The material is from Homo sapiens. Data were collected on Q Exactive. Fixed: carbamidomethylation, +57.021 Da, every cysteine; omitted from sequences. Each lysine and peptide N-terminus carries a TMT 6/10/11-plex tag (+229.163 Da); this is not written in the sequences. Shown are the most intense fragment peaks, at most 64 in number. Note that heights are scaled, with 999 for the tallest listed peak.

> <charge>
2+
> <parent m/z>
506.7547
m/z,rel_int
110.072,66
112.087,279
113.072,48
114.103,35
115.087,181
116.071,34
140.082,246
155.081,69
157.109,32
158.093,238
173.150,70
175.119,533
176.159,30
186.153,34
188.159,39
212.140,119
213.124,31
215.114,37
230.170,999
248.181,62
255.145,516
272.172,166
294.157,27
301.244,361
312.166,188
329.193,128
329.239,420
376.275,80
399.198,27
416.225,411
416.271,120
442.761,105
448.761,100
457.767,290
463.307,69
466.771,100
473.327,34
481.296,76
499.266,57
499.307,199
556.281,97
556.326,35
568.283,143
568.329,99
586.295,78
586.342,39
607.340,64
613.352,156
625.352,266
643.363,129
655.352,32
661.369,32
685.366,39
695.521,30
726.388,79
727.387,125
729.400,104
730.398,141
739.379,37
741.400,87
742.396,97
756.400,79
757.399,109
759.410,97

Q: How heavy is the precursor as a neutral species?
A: 1011.495 Da, the result of (m/z minus 1.00728) times 2.

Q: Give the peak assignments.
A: 175.119 y1 +R; 272.172 y2 +P; 329.193 y3 +G; 416.225 y4 +S; 329.239 b1 +V; 416.271 b2 +S; 157.109 y1-H2O; 158.093 y1-NH3; 255.145 y2-NH3; 312.166 y3-NH3; 399.198 y4-NH3; 499.266 y5-H3PO4; 586.295 y6-H3PO4; 499.307 b3-H3PO4; 586.342 b4-H3PO4; 643.363 b5-H3PO4; 301.244 a1; 457.767 precursor-H3PO4++; 155.081 int GP; 112.087 immonium R-NH3; 230.170 intact tag

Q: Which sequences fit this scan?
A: VST(ph)SGPR (strong)

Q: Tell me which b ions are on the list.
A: b1 and b2.

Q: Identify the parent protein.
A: Keratin, type II cytoskeletal 8 (KRT8, P05787), residues 12 to 18.

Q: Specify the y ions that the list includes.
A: y1, y2, y3 and y4.